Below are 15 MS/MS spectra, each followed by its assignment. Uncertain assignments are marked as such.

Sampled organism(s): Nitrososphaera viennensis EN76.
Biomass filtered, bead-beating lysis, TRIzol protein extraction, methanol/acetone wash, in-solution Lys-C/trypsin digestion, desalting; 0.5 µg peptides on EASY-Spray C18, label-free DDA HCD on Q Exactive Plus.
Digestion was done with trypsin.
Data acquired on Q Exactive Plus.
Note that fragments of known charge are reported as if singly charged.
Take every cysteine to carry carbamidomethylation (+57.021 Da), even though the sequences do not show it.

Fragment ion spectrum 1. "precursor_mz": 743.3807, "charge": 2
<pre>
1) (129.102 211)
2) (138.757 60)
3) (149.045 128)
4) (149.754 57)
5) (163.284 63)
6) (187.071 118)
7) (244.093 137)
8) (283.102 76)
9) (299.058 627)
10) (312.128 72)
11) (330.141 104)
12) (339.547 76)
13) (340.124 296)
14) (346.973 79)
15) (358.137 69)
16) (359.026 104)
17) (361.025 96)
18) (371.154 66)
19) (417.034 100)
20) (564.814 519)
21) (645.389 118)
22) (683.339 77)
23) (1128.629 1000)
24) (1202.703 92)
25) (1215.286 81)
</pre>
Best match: GGGGEPSGELADAIKK - 0.60 / something else - 0.40
Interpreted peaks: {"y1-H2O+": 129.102, "internal GE": 187.071, "internal GGE": 244.093, "a5+": 330.141, "b5-H2O+": 340.124, "b5+": 358.137, "internal GEPS": 371.154, "y11++": 564.814, "y6+": 645.389, "y11+": 1128.629}

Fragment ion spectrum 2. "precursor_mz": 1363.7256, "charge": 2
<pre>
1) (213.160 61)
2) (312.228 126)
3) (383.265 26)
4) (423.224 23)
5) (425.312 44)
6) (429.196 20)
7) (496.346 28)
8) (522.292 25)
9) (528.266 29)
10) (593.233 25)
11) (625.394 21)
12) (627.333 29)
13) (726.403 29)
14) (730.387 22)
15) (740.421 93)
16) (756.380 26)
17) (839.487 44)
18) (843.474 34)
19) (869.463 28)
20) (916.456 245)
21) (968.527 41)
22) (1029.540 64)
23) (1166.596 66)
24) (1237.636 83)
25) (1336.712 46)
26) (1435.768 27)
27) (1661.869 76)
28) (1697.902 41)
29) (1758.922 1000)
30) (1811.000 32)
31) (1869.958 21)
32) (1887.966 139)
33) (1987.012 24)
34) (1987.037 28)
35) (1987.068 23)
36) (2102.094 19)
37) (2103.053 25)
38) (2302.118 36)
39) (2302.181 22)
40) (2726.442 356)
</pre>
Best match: LVVIAEDVEPPEVVAHLPILCEER - 0.99
Formula: C122H200N30O38S
Matched intensity: 90%
Backbone bonds with an ion: 16 of 23
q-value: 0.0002
Protein: Large ribosomal subunit protein eL8 (rpl7ae, A0A060HL12)
Residues the ladder does not order: L1-V2, P11-E12, P18-L20, C21-R24
Interpreted peaks: {"b2+": 213.160, "b3+": 312.228, "internal VVIA": 383.265, "internal VEPP": 423.224, "b4+": 425.312, "internal IAED": 429.196, "b5+": 496.346, "internal PPEVV": 522.292, "y4+": 593.233, "b6+": 625.394, "b7+": 740.421, "b8+": 839.487, "y7+": 916.456, "b9+": 968.527, "y8+": 1029.540, "y9+": 1166.596, "y10+": 1237.636, "y11+": 1336.712, "y12+": 1435.768, "y14+": 1661.869, "b16+": 1697.902, "y15+": 1758.922, "b17+": 1811.000, "y16-H2O+": 1869.958, "y16+": 1887.966, "y17+": 1987.037, "y20+": 2302.118, "p+": 2726.442}

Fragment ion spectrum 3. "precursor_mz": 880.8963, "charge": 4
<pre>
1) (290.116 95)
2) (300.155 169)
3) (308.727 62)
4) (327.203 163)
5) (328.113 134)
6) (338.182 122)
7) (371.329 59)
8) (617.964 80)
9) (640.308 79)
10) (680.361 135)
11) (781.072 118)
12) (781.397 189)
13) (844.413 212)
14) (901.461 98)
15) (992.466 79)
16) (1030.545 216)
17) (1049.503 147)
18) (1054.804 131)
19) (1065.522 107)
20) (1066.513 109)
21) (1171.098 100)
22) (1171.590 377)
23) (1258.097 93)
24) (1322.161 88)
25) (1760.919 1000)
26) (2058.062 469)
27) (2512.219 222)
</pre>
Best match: AGMTGMDDTEPDDIKM[+15.9949]KLDEYVTMHEAFSVK - 0.30 / AGMTGM[+15.9949]DDTEPDDIKMKLDEYVTMHEAFSVK - 0.15 / AGM[+15.9949]TGMDDTEPDDIKMKLDEYVTMHEAFSVK - 0.15 / something else - 0.40
Interpreted peaks for the leading candidate: {"y6+": 680.361, "y9+": 1049.503, "y21+": 2512.219}

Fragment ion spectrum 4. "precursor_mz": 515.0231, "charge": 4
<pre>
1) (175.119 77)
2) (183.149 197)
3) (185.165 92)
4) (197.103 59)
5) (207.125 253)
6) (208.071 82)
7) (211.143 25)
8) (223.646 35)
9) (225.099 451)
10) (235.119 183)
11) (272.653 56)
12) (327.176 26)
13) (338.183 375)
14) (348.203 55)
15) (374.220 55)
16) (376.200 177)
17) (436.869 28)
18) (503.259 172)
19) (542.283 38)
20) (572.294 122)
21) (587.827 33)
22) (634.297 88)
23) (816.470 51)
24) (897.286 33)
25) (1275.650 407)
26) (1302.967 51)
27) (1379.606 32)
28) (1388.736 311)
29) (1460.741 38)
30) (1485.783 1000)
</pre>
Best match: SHLPHPITRIEAAMEQAR - 0.99
Formula: C88H145N29O26S
Matched intensity: 83%
Backbone bonds with an ion: 9 of 17
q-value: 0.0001
Protein: Putative ribosome maturation protein SDO1 (NVIE_000230, A0A060HKU3)
Residues the ladder does not order: S1-H2, P4-H5, T8-A13, Q16-A17
Interpreted peaks: {"y1+": 175.119, "internal LP-CO": 183.149, "a2+": 197.103, "internal PH-CO": 207.125, "internal LP": 211.143, "b2+": 225.099, "internal PH": 235.119, "b3+": 338.183, "internal HLP": 348.203, "y3+": 374.220, "y4+": 503.259, "b5+": 572.294, "y5+": 634.297, "y11+": 1275.650, "y12+": 1388.736, "y13+": 1485.783}

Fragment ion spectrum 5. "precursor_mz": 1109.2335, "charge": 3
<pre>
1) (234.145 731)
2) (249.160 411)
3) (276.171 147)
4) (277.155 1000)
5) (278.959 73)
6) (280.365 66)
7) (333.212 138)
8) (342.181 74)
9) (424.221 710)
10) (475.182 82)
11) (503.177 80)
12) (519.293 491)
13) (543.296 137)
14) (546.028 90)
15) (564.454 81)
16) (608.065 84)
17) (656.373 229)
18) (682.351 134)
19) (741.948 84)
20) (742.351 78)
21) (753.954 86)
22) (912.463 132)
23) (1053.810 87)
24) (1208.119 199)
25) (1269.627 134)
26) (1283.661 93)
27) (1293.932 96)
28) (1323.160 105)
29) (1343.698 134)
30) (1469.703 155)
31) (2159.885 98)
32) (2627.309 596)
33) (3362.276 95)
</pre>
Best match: YLFFKGTNLLGSTQGTKAELEDVMYWVSK - 0.90
Formula: C154H233N35O45S
Matched intensity: 69%
Backbone bonds with an ion: 10 of 28
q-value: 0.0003
Protein: Putative NAD-dependent alcohol dehydrogenase (adh4, A0A060HUC6)
Residues the ladder does not order: Y1-L2, F4-K5, G6-K17, A18-E19, L20-D22, V23-M24, S28-K29
Interpreted peaks: {"y2+": 234.145, "a2+": 249.160, "internal FK": 276.171, "b2+": 277.155, "y3+": 333.212, "b3+": 424.221, "y4+": 519.293, "y5+": 682.351, "y7+": 912.463, "y10+": 1269.627, "y12+": 1469.703, "y24+": 2627.309}

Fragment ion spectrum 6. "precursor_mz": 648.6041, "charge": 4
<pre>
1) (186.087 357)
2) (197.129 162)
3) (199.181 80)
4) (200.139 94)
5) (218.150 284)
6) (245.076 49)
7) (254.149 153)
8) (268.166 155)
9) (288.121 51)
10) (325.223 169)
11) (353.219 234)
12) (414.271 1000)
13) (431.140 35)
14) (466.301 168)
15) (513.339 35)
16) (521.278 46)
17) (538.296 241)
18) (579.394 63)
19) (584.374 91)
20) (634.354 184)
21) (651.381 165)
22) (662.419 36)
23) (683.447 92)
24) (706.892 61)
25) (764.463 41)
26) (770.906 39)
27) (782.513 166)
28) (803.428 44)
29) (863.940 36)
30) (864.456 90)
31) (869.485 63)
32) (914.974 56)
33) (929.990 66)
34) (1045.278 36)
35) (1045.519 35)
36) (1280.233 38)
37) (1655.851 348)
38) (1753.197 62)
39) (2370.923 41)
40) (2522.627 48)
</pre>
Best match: ANPVGVLITADEEGEDAKVVAVPVAK - 0.99
Formula: C114H191N29O39
Matched intensity: 81%
Backbone bonds with an ion: 13 of 25
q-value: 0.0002
Protein: Inorganic pyrophosphatase (ppa, A0A060HJW0)
Residues the ladder does not order: A1-N2, P3-V6, E12-K18, P23-V24, A25-K26
Interpreted peaks: {"b2+": 186.087, "internal PV": 197.129, "y2-H2O+": 200.139, "y2+": 218.150, "internal DE": 245.076, "internal PVG": 254.149, "internal AVP": 268.166, "internal TAD": 288.121, "internal PVGV": 353.219, "y4+": 414.271, "internal DEEG": 431.140, "internal PVGVL": 466.301, "y5+": 513.339, "b6-NH3+": 521.278, "b6+": 538.296, "y6+": 584.374, "b7-NH3+": 634.354, "b7+": 651.381, "y7+": 683.447, "b8+": 764.463, "y15++": 770.906, "y8+": 782.513, "y17++": 863.940, "y16+": 1655.851}

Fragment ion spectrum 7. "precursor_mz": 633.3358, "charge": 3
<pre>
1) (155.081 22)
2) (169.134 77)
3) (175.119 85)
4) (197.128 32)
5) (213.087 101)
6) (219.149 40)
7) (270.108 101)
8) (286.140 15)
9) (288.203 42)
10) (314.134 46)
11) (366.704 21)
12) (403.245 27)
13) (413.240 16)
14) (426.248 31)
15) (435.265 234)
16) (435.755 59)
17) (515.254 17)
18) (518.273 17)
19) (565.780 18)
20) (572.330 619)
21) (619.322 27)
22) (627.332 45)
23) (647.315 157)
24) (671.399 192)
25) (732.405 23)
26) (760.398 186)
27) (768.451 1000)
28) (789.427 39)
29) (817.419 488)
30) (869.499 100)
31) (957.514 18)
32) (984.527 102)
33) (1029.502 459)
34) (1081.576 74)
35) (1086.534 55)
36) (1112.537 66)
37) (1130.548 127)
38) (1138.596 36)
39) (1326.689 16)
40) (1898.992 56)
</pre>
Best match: FVRDELGPDTPVHFLR - 0.99
Formula: C87H132N24O24
Matched intensity: 90%
Backbone bonds with an ion: 12 of 15
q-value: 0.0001
Protein: Radical SAM domain protein (NVIE_027250, A0A060HU99)
Residues the ladder does not order: F1-R3, H13-F14
Interpreted peaks: {"internal GP": 155.081, "internal PV-CO": 169.134, "y1+": 175.119, "internal PV": 197.128, "internal PD": 213.087, "a2+": 219.149, "internal GPD": 270.108, "y2+": 288.203, "internal PDT": 314.134, "b3+": 403.245, "y7-H2O++": 426.248, "b9++": 515.254, "b4+": 518.273, "b10++": 565.780, "y4+": 572.330, "a5+": 619.322, "p-H2O+++": 627.332, "b5+": 647.315, "y5+": 671.399, "a6+": 732.405, "b6+": 760.398, "y6+": 768.451, "a7+": 789.427, "b7+": 817.419, "y7+": 869.499, "y8+": 984.527, "b9+": 1029.502, "y9+": 1081.576, "b10-H2O+": 1112.537, "b10+": 1130.548, "y10+": 1138.596}

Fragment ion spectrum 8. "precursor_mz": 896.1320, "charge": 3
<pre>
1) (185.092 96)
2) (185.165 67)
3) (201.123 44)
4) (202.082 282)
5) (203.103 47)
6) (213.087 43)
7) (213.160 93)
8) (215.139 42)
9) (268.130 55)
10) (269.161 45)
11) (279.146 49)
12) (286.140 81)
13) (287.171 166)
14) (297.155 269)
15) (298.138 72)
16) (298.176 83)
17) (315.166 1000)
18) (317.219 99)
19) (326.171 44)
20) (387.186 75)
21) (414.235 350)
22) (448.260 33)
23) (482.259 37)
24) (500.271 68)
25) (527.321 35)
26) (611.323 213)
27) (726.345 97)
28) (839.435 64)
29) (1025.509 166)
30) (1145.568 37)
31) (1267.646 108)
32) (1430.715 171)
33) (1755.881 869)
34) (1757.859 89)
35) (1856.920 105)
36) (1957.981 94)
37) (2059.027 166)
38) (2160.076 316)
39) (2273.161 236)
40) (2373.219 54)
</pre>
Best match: NSLVITTTTPDIYNKWLDYMGIK - 0.99
Formula: C123H192N28O37S
Matched intensity: 89%
Backbone bonds with an ion: 16 of 22
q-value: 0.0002
Protein: Putative iron-containing alcohol dehydrogenase (NVIE_027580, A0A060HPH1)
Residues the ladder does not order: N1-S2, P10-I12, N14-K15, G21-K23
Interpreted peaks: {"internal PD-CO": 185.092, "internal LV-CO": 185.165, "internal SL": 201.123, "b2+": 202.082, "internal TT": 203.103, "internal PD": 213.087, "internal LV": 213.160, "internal IT": 215.139, "a3+": 287.171, "b3-H2O+": 297.155, "b3-NH3+": 298.138, "b3+": 315.166, "y3+": 317.219, "internal PDI": 326.171, "b4+": 414.235, "y4+": 448.260, "b5+": 527.321, "y5+": 611.323, "y6+": 726.345, "y7+": 839.435, "y8+": 1025.509, "y10+": 1267.646, "y11+": 1430.715, "y14+": 1755.881, "y15+": 1856.920, "y16+": 1957.981, "y17+": 2059.027, "y18+": 2160.076, "y19+": 2273.161}

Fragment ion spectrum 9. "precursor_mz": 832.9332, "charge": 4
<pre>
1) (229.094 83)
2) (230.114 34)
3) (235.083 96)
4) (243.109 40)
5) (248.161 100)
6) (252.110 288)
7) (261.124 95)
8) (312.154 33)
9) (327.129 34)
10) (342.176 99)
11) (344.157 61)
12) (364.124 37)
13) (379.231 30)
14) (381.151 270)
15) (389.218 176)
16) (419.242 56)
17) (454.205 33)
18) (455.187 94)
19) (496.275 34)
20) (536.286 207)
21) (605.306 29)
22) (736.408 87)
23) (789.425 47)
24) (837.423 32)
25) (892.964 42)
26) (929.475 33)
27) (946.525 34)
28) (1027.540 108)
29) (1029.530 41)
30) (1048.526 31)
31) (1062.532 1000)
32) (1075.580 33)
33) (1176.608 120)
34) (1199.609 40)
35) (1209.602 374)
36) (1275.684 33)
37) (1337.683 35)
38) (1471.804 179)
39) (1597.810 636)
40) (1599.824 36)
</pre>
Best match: QTNQPLLHNVEGTLSVPYKFPQNGQYTVR - 0.90
Formula: C149H230N42O45
Matched intensity: 65%
Backbone bonds with an ion: 7 of 28
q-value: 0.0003
Protein: Uncharacterized protein (NVIE_014350, A0A060HQ49)
Residues the ladder does not order: Q1-T2, Q4-V16, P17-Y18, P21-Q22, N23-R29
Interpreted peaks: {"b2+": 230.114, "internal NQ": 243.109, "internal HN": 252.110, "internal PY": 261.124, "b3-NH3+": 327.129, "b3+": 344.157, "internal PYK": 389.218, "b4-H2O+": 454.205, "b4-NH3+": 455.187, "internal PYKF": 536.286, "y10++": 605.306, "y7+": 837.423, "y9+": 1062.532, "y10+": 1209.602, "y11+": 1337.683, "y13+": 1597.810}

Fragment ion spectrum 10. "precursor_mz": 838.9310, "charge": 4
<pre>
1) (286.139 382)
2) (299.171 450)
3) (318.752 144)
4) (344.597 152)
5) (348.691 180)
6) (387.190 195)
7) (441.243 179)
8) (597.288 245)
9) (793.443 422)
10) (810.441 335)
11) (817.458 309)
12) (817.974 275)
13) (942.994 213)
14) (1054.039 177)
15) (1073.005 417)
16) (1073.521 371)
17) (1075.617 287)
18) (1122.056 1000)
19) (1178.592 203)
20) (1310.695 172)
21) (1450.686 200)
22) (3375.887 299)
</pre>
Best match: TVADVAAALNAIVGQDENDHTTAPGKPSYLVSK - 0.60 / something else - 0.40
Interpreted peaks: {"internal VAD": 286.139, "internal ALN": 299.171, "b4+": 387.190, "y7+": 793.443, "y10+": 1075.617, "y21++": 1122.056, "y22++": 1178.592}

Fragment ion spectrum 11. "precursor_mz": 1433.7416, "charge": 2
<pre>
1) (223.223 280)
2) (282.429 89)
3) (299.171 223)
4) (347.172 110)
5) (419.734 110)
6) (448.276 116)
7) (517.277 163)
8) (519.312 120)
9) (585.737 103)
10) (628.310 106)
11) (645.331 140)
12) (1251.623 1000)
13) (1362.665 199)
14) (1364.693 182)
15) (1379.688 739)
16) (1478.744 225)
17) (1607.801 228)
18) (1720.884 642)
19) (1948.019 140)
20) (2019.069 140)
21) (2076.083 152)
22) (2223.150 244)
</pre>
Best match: LGQAFQFGAQVIQVQGNFDDALATSLK - 0.90
Formula: C129H200N34O40
Matched intensity: 58%
Backbone bonds with an ion: 8 of 26
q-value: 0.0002
Protein: Threonine synthase (thrC1, A0A060HD60)
Residues the ladder does not order: L1-Q3, A4-F5, F7-Q13, G16-L22, T24-K27
Interpreted peaks: {"b3+": 299.171, "internal QAF": 347.172, "y4+": 448.276, "b5+": 517.277, "y5+": 519.312, "b6-NH3+": 628.310, "b6+": 645.331, "y12+": 1251.623, "y13-NH3+": 1362.665, "y13+": 1379.688, "y14+": 1478.744}

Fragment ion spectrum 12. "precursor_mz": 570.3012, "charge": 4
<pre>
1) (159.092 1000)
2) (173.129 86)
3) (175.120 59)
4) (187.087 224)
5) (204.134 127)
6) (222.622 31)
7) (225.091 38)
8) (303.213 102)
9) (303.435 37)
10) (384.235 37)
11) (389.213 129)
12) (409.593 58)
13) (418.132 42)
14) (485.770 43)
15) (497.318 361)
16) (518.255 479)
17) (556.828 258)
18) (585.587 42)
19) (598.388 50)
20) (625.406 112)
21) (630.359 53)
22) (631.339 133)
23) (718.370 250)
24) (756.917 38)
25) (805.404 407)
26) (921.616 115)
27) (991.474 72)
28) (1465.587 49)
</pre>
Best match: RNILKETDGIFWSSIENAGK - 0.99
Formula: C101H160N28O32
Matched intensity: 71%
Backbone bonds with an ion: 11 of 19
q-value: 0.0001
Protein: Putative isocitrate/isopropylmalate dehydrogenase (icd, A0A060HKT0)
Residues the ladder does not order: R1-I3, E6-D8, G9-F11, N17-A18, G19-K20
Interpreted peaks: {"immonium W": 159.092, "y2+": 204.134, "b3+": 384.235, "y4+": 389.213, "b8++": 485.770, "b4+": 497.318, "y5+": 518.255, "b5+": 625.406, "y6+": 631.339, "y7+": 718.370, "y8+": 805.404, "y9+": 991.474}

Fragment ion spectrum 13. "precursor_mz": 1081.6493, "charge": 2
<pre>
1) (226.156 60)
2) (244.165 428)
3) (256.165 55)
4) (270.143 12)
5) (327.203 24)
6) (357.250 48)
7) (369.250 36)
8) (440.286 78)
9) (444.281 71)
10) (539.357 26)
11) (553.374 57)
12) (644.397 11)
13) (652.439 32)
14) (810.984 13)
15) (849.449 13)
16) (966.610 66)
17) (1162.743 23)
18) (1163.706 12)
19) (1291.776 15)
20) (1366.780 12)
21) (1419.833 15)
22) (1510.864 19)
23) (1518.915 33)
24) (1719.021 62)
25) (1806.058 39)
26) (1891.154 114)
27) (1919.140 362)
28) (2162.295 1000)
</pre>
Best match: AALLALVTGRPVEQVTVSLPK - 0.99
Formula: C98H172N26O28
Matched intensity: 92%
Backbone bonds with an ion: 13 of 20
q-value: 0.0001
Protein: Cobalt-precorrin-5B C(1)-methyltransferase (cbiD, A0A060HG95)
Residues the ladder does not order: A1-L3, T8-R10, P11-V12, T16-V17, P20-K21
Interpreted peaks: {"y2-H2O+": 226.156, "y2+": 244.165, "b3+": 256.165, "y3+": 357.250, "b4+": 369.250, "b5+": 440.286, "y4+": 444.281, "b6+": 553.374, "y6+": 644.397, "b7+": 652.439, "b10+": 966.610, "b12+": 1162.743, "b13+": 1291.776, "b14+": 1419.833, "y14+": 1510.864, "b15+": 1518.915, "b17+": 1719.021, "b18+": 1806.058, "b19+": 1919.140, "p+": 2162.295}

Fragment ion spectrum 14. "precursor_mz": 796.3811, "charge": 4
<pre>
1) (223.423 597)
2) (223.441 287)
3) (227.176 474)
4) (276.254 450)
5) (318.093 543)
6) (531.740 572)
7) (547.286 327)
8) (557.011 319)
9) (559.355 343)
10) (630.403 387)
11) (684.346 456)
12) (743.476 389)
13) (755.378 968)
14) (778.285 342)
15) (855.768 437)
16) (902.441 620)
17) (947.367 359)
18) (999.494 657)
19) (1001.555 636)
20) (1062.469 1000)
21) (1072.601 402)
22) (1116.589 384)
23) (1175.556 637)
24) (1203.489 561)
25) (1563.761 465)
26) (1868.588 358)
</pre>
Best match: GMDSDIETGLRLEIYGWALCFAHEDRK - 0.60 / something else - 0.40
Interpreted peaks: {"internal DSD": 318.093, "y8++": 531.740, "y4+": 547.286, "y5+": 684.346, "y6+": 755.378, "y7+": 902.441, "y8+": 1062.469, "b11+": 1175.556}

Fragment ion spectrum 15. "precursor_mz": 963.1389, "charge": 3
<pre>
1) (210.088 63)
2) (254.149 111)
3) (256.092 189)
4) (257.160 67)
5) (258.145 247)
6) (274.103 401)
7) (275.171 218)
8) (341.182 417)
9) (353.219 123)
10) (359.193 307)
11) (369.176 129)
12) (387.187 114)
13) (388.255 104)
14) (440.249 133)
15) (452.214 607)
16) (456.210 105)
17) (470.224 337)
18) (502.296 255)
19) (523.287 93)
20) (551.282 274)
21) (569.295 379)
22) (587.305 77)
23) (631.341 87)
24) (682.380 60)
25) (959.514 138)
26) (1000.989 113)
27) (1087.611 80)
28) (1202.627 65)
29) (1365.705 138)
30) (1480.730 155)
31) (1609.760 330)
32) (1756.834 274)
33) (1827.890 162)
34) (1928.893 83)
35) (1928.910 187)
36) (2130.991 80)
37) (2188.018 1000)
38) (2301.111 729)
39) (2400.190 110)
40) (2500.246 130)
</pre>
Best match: ESGLTVLGMATAFEDYDKNTLENLQK - 0.99
Formula: C125H199N31O45S
Matched intensity: 75%
Backbone bonds with an ion: 19 of 25
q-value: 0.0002
Protein: Alkyl hydroperoxide reductase/thiol specific antioxidant family protein (NVIE_005140, A0A060HH72)
Residues the ladder does not order: E1-G3, M9-A10, N19-L21, Q25-K26
Interpreted peaks: {"b3-H2O+": 256.092, "y2-H2O+": 257.160, "y2-NH3+": 258.145, "b3+": 274.103, "y2+": 275.171, "a4+": 359.193, "b4-H2O+": 369.176, "b4+": 387.187, "y3+": 388.255, "b5-H2O+": 470.224, "y4+": 502.296, "b6-H2O+": 569.295, "b6+": 587.305, "y5+": 631.341, "b7-H2O+": 682.380, "y8+": 959.514, "y9+": 1087.611, "y10+": 1202.627, "y11+": 1365.705, "y12+": 1480.730, "y13+": 1609.760, "y14+": 1756.834, "y15+": 1827.890, "b18+": 1928.893, "y16+": 1928.910, "y18+": 2130.991, "y19+": 2188.018, "y20+": 2301.111, "y21+": 2400.190}